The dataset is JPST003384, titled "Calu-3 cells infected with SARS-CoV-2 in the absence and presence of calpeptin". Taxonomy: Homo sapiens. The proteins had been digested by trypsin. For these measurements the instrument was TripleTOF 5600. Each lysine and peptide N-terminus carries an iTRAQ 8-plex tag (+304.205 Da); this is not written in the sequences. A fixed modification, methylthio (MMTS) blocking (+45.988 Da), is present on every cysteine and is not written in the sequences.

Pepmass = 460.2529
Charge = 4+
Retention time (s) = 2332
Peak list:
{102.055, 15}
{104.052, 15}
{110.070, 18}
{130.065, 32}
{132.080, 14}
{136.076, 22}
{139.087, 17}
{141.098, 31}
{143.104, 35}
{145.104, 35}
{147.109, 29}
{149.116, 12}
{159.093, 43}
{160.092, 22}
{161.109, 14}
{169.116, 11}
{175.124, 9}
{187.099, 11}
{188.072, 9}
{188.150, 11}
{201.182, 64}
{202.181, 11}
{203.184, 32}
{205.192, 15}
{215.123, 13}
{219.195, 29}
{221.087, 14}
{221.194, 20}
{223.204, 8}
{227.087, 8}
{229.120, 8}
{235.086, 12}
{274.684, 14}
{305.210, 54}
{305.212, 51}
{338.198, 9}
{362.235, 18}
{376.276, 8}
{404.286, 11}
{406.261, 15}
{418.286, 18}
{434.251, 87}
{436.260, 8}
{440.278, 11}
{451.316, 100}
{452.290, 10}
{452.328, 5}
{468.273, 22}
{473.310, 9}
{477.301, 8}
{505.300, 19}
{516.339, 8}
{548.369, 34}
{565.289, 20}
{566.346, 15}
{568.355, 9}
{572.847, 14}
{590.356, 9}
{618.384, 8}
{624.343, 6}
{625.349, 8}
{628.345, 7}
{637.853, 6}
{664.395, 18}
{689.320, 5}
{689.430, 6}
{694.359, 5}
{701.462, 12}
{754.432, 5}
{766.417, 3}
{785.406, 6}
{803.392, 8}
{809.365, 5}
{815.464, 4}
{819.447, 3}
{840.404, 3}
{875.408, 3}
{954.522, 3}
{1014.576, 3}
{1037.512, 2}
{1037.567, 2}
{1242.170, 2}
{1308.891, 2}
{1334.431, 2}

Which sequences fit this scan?
* EMEDTLNHLK (confidence 95%)

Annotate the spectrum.
451.32 y1, 434.25 b1, 305.21 whole tag, 565.29 b2, 110.07 Imm-H, 102.06 Imm-E, 104.05 Imm-M, 406.26 a1, 701.46 y3, 628.35 y8-H2O++, 694.36 b9++, 809.37 b4

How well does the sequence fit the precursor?
The m/z should be 460.2539 in theory, so the error is -2.2 ppm.